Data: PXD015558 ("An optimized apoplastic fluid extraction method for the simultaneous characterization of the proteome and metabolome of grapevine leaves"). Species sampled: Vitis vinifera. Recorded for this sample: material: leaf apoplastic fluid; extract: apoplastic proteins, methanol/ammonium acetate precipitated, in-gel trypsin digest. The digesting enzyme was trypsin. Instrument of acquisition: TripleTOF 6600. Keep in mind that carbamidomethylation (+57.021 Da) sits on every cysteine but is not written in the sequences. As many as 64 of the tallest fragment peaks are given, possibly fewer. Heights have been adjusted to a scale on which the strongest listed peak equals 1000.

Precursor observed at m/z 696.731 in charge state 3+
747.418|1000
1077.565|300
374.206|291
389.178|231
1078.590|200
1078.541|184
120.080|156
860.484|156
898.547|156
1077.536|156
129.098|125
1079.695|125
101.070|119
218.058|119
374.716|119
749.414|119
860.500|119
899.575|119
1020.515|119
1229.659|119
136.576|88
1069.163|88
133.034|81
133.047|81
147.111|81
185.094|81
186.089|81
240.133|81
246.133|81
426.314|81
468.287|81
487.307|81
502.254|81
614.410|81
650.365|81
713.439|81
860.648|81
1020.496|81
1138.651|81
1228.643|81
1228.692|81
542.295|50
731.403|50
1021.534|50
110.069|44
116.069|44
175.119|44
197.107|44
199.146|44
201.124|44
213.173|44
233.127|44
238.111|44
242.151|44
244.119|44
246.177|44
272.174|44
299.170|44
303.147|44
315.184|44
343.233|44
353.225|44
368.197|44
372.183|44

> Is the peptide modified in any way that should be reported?
No, there is none to report.

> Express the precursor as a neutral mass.
Using (m/z − 1.00728) × 3, the mass is 2087.171 Da.

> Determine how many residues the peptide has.
Length: 19 residues.

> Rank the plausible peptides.
KVVVTSVGQIGCIPYQLAR
Confidence: almost certain

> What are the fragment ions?
Imm-Q (101.070); y1 (175.119); int. GQI (299.170); y6(2+) (374.206); int. PYQ (389.178); b4 (426.314); y4 (487.307); y8-NH3(2+) (502.254); b6 (614.410); y5 (650.365); b7 (713.439); y6 (747.418); y7 (860.500); b9 (898.547); y8 (1020.515); y8 13C (1021.534); y9 (1077.565); b12 (1228.692)

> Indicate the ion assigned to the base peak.
m/z 747.418 represents y6, namely the last 6 residues (PYQLAR), charge 1+.